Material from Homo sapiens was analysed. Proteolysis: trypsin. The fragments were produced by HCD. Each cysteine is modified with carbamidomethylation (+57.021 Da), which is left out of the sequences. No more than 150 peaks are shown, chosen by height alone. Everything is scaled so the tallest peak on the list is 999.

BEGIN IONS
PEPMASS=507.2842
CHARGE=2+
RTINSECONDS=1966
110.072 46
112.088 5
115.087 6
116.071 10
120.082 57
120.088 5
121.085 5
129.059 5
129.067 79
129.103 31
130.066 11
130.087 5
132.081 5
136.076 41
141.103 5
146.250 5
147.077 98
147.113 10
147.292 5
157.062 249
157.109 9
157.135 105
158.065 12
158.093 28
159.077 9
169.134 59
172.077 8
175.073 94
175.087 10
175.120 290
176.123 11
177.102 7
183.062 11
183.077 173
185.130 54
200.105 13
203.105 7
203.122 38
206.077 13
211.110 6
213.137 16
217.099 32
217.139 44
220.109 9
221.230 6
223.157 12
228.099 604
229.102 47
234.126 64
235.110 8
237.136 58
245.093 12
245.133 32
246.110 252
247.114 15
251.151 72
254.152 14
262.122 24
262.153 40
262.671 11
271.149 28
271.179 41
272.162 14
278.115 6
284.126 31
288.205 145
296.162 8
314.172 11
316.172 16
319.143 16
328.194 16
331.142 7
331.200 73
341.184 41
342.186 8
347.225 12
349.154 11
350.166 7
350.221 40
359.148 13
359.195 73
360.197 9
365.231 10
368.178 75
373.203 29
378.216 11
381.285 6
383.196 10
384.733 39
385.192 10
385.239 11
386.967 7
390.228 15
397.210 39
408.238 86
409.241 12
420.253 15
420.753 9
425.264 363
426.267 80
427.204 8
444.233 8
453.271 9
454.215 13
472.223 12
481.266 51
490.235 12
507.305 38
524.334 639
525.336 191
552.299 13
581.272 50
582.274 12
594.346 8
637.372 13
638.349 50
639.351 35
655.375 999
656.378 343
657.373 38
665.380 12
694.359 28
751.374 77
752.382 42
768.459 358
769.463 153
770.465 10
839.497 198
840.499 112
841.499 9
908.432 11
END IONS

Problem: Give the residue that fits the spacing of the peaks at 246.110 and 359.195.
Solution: The gap amounts to 113.085; the matching residue is leucine or isoleucine (L/I) at residue mass 113.084.

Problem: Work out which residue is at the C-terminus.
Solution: It is arginine (R).

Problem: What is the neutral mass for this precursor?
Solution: By the relation M = (m/z − 1.00728) × 2, M is 1012.554 Da.

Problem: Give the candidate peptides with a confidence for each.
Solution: SSALMVHLR
Confidence: high, 99%
Could also be: nothing close

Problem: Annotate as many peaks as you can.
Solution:
immonium H	110.07
immonium R-NH3	112.09
a2	147.08
b2-H2O	157.06
y1-H2O	157.11
internal AL-CO	157.14
b2-H2O isotope	158.07
y1-NH3	158.09
internal SA	159.08
b2	175.07
y1	175.12
y1 isotope	176.12
internal AL	185.13
internal LM-CO	217.14
internal HL-CO	223.16
b3-H2O	228.10
b3-H2O isotope	229.10
internal VH	237.14
internal LM	245.13
b3	246.11
b3 isotope	247.11
internal HL	251.15
internal SAL-H2O	254.15
y4++	262.67
y2-NH3	271.18
internal SAL	272.16
y2	288.21
internal ALM	316.17
y5++	328.19
a4	331.20
b4-H2O	341.18
b4-H2O isotope	342.19
internal VHL	350.22
b4	359.20
b4 isotope	360.20
internal MVH	368.18
y6++	384.73
y6++ isotope	385.24
y3-NH3	408.24
y3-NH3 isotope	409.24
y7++	420.25
y7++ isotope	420.75
y3	425.26
y3 isotope	426.27
b5-H2O	472.22
internal LMVH	481.27
b5	490.24
y4	524.33
y4 isotope	525.34
y5-NH3	638.35
y5-NH3 isotope	639.35
y5	655.38
y5 isotope	656.38
y6	768.46
y6 isotope	769.46
y6 2nd isotope	770.47
y7	839.50
y7 isotope	840.50
y7 2nd isotope	841.50

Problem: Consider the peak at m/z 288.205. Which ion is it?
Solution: m/z 288.205 corresponds to y2, i.e. the last 2 residues (LR), charge 1+.

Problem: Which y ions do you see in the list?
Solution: y1, y2, y3, y4, y5, y6 and y7.

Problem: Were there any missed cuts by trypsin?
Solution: None present.